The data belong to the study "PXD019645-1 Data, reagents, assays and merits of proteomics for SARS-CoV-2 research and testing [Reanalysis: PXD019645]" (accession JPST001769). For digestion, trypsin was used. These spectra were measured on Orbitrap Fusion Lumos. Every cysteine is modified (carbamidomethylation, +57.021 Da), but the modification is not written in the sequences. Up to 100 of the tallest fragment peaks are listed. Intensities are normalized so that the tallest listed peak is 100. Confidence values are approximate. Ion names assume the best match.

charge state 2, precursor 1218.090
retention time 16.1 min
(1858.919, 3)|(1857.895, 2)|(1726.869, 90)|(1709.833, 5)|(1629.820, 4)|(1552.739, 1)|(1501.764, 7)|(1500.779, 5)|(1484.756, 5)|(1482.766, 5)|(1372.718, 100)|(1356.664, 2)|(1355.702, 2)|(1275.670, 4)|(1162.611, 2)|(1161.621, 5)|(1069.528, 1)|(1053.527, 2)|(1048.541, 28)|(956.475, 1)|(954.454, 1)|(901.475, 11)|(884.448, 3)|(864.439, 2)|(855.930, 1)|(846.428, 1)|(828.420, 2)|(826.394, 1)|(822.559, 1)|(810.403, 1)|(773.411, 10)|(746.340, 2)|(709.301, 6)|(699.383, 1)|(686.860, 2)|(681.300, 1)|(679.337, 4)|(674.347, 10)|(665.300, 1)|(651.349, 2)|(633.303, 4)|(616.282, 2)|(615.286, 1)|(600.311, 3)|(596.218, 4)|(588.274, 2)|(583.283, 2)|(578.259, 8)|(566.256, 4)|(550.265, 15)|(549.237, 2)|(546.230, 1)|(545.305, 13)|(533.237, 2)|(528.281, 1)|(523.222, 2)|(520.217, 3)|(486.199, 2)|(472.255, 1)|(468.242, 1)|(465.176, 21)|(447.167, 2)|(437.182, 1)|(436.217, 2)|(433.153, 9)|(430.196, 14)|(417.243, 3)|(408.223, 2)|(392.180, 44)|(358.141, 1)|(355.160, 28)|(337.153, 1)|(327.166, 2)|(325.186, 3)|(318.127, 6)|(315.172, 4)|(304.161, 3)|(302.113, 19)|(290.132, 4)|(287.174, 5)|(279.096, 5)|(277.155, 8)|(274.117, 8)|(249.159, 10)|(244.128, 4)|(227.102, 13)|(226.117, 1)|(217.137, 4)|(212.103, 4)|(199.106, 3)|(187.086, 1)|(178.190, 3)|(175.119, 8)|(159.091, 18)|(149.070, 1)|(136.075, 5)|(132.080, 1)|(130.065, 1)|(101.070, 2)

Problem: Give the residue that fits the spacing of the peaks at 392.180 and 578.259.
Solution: Difference 186.079, in line with tryptophan (W) (residue mass 186.079).

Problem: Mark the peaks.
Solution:
101.070  Q immonium
136.075  Y immonium
159.091  W immonium
175.119  y(1)
199.106  internal-PE-CO
212.103  internal-PN
226.117  internal-QP
227.102  internal-PE
249.159  a(2)
274.117  internal-DW-CO
277.155  b(2)
279.096  internal-YD
290.132  internal-WM-CO
302.113  internal-DW
304.161  y(2)
318.127  internal-WM
325.186  internal-PNI
355.160  internal-PEQ
358.141  internal-MPE
392.180  b(3)
417.243  y(3)
433.153  internal-DWM
465.176  internal-YDW
472.255  internal-PNIF
486.199  internal-MPEQ
528.281  y(4)-NH3
545.305  y(4)
550.265  a(4)
566.256  internal-PEQPN
578.259  b(4)
596.218  internal-YDWM
600.311  internal-PNIFQ
674.347  y(5)
679.337  internal-PEQPNI
681.300  a(5)
686.860  y(11)++
699.383  internal-PNIFQV
709.301  b(5)
773.411  y(6)
884.448  y(7)-NH3
901.475  y(7)
1048.541  y(8)
1161.621  y(9)
1275.670  y(10)
1355.702  y(11)-NH3
1372.718  y(11)
1482.766  y(12)-H2O
1500.779  y(12)
1629.820  y(13)
1709.833  y(14)-NH3
1726.869  y(14)
1857.895  y(15)

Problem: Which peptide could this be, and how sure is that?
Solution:
#1 IYDWMPEQPNIFQVEQLER [0.99]

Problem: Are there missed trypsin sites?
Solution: None.